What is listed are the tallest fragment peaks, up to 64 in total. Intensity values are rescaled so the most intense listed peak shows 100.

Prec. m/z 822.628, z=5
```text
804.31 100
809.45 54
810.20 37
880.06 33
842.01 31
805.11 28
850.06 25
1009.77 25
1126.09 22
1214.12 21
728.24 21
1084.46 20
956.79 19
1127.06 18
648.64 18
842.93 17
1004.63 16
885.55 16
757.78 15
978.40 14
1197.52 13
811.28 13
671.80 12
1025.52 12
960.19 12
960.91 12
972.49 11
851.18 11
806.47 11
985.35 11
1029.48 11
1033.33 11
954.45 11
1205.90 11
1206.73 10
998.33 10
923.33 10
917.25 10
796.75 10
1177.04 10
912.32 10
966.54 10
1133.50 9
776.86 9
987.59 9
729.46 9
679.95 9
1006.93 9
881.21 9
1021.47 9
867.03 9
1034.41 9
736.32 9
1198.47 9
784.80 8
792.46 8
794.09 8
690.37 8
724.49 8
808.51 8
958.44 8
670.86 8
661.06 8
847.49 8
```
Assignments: no ion series assigned
Putative IDs: not identified

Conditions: The peptides result from digestion with trypsin. Fragmented using CID. Fragment tolerance: 0.5 m/z.